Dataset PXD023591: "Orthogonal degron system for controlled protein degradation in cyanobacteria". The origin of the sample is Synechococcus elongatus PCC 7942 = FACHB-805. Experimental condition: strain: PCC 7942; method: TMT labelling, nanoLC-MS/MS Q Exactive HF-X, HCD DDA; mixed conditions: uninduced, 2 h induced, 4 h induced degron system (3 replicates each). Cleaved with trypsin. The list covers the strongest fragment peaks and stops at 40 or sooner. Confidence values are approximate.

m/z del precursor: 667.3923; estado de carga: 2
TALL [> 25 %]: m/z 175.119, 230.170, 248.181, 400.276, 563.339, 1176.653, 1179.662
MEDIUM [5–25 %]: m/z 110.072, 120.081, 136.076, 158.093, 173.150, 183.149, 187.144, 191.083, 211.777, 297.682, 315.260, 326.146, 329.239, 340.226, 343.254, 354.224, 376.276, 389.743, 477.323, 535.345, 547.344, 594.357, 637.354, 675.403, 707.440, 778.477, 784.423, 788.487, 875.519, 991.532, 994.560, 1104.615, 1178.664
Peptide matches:
1) [+229.1629]-LGFQLSVGQR 0.99
Mods: a TMT 6/10/11-plex tag on the N-terminus
Molecular formula: C57[13C]4H101N16[15N]O16
Calculated mass: 1332.7717 Da
Mass error: -1.2 ppm
Backbone bonds with an ion: 7 of 9
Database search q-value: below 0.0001
Source protein: Outer envelope membrane protein (Synpcc7942_0928, Q31PR1)
Organism: Synechococcus elongatus
Peaks accounted for: 175.119 (y1) | 991.532 (y9) | 343.254 (b1) | 400.276 (b2) | 547.344 (b3) | 675.403 (b4) | 788.487 (b5) | 875.519 (b6) | 158.093 (y1-NH3) | 315.260 (a1) | 120.081 (imm. F) | 230.170 (intact tag)